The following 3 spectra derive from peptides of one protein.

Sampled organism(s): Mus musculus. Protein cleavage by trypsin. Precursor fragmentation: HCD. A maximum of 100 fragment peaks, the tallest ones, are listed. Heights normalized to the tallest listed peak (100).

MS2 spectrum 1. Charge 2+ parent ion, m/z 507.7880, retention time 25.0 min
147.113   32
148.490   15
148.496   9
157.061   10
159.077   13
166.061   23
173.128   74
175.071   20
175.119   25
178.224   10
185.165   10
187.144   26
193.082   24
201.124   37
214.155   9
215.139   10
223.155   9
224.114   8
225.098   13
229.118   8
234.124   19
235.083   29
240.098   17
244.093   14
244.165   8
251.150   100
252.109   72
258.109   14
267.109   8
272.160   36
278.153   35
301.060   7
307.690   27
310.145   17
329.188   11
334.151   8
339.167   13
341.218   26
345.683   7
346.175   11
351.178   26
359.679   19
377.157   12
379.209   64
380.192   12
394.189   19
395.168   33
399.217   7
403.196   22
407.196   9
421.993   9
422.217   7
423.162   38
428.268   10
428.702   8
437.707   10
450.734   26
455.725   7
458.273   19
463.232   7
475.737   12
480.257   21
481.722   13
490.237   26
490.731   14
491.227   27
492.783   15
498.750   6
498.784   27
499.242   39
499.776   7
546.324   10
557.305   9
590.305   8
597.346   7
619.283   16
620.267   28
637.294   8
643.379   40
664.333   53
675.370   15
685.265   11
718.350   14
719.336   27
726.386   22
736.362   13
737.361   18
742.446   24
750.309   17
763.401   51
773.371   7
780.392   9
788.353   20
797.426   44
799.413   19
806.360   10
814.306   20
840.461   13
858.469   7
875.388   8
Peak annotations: 173.128 (a2) | 175.119 (y1) | 201.124 (b2) | 244.165 (a3) | 272.160 (b3) | 307.690 (y5^2+) | 399.217 (y7-NH3^2+) | 458.273 (y4) | 498.784 (precursor-H2O^2+) | 557.305 (b5) | 597.346 (y5-NH3) | 726.386 (y6-NH3) | 797.426 (y7-NH3) | 840.461 (b8)
Putative peptide: SLAERPVSR, good
Probably co-isolated: NHVASVEMK/2 at m/z 507.76, with 147.113 (y1) | 252.109 (b2) | 278.153 (y2) | 351.178 (b3) | 407.196 (y3) | 422.217 (b4) | 664.333 (y6) | 737.361 (b7) | 763.401 (y7)

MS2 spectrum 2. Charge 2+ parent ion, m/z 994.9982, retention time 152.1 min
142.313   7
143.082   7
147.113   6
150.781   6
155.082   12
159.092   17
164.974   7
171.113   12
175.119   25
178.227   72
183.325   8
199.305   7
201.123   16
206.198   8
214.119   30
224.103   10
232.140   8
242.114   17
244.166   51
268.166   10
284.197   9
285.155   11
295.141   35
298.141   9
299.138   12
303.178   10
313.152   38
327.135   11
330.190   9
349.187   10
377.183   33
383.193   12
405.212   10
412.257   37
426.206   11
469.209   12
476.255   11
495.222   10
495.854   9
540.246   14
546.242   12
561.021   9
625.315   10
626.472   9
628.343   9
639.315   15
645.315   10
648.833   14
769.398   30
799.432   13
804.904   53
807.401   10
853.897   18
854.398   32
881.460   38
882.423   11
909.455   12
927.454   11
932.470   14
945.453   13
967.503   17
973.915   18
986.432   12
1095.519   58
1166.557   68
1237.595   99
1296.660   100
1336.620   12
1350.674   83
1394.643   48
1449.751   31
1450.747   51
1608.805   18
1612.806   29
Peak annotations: 143.082 (b2) | 175.119 (y1) | 214.119 (b3) | 284.197 (internal-VLA) | 303.178 (y3) | 349.187 (a4) | 377.183 (b4) | 426.206 (internal-YYV) | 469.209 (internal-AAYY) | 540.246 (b5) | 639.315 (b6) | 769.398 (y7) | 932.470 (y8) | 1095.519 (y9) | 1166.557 (y10) | 1237.595 (y11) | 1350.674 (y12) | 1449.751 (y13) | 1450.747 (y13 isotope) | 1612.806 (y14)
Putative peptide: AAAYYVLAAYYSHLEGAR, firm

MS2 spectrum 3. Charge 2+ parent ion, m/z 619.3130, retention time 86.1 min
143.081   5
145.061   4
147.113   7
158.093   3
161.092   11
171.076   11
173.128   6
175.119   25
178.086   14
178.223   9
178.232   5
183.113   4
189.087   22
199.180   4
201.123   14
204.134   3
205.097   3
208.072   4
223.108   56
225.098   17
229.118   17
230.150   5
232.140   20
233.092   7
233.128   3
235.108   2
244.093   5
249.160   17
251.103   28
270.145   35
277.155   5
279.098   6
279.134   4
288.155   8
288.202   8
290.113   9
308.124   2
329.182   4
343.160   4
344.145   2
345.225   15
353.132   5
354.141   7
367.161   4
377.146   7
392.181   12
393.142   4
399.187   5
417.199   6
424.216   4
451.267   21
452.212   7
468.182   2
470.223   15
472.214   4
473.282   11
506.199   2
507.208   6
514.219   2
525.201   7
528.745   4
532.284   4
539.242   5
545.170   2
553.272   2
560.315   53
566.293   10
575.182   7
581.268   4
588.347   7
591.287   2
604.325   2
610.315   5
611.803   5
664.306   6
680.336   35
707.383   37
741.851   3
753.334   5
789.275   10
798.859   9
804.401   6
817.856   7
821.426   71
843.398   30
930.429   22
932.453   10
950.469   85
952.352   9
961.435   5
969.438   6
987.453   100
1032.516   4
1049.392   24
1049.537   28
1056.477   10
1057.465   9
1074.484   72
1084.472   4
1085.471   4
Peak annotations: 158.093 (y1-NH3) | 161.092 (a2) | 171.076 (b2-H2O) | 175.119 (y1) | 189.087 (b2) | 232.140 (y2) | 270.145 (b3-H2O) | 288.155 (b3) | 329.182 (internal-SQL) | 343.160 (internal-VEN) | 345.225 (y3) | 399.187 (b4-H2O) | 417.199 (b4) | 473.282 (y4) | 514.219 (b5-NH3) | 560.315 (y5) | 707.383 (y6) | 804.401 (y7-NH3) | 821.426 (y7) | 932.453 (y8-H2O) | 950.469 (y8) | 1032.516 (y9-NH3) | 1049.537 (y9)
Putative peptide: STVENFSQLGR, firm
Probably co-isolated: YSGSYNDYLR/2 at m/z 619.28, with 251.103 (b2) | 288.202 (y2) | 308.124 (b3) | 451.267 (y3) | 566.293 (y4) | 680.336 (y5) | 843.398 (y6) | 930.429 (y7) | 987.453 (y8) | 1074.484 (y9)

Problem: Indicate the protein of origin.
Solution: Nucleolar pre-ribosomal-associated protein 1 (Urb1, Q571H0).